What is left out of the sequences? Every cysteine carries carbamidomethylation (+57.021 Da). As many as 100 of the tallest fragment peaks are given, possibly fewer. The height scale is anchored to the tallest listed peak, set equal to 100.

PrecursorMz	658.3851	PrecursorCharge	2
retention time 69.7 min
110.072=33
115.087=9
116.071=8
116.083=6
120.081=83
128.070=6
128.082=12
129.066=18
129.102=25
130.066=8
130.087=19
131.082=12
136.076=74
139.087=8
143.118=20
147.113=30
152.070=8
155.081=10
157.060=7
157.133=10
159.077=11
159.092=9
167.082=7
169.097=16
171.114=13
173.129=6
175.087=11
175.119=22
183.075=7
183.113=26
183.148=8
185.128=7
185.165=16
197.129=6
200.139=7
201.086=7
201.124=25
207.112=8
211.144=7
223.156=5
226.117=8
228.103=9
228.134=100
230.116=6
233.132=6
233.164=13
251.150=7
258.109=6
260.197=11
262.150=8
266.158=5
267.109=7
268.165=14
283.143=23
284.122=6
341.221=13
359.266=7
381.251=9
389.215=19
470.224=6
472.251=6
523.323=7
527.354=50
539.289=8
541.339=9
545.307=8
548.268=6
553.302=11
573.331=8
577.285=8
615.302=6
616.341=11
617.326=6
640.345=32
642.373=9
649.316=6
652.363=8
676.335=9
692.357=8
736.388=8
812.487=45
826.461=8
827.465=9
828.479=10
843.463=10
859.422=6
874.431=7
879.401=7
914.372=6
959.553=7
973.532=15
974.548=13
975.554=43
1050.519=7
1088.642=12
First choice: no peptide assigned
Neutral mass: 1314.756 Da

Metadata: The study's record names Homo sapiens and Mus musculus. Conditions of this sample: strain: C57BL/6; material: cerebellum; genotype: wild type; extract: whole tissue lysate (8 M urea); method: Orbitrap Exploris 480. The protease here was trypsin. Fragmentation type: HCD.